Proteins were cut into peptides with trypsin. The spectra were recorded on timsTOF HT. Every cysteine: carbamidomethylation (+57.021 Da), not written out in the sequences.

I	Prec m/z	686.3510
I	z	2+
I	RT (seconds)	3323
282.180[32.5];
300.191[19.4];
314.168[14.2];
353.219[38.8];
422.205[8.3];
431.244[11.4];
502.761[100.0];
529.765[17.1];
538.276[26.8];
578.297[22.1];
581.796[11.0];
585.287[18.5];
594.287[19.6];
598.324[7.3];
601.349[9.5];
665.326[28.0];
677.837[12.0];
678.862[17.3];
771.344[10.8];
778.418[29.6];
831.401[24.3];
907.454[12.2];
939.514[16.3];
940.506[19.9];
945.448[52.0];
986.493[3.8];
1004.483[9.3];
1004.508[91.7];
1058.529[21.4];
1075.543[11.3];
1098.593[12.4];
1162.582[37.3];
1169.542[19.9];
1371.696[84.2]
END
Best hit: LAELNDDIGHFK
Certainty: high, 99%
Could also be: -
Modified residues: none
Elemental formula: C61H94N16O20
Error: +3.2 ppm
Share of listed intensity explained: 36%
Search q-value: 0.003
Labelled peaks: 1371.70 (prec), 945.45 (y8), 831.40 (y7), 1058.53 (y9), 1169.54 (y10-H2O), 594.29 (y10++), 585.29 (y10-H2O++), 529.77 (y9++), 314.17 (b3), 677.84 (prec-NH3++), 431.24 (y3), 771.34 (b7), 601.35 (y5)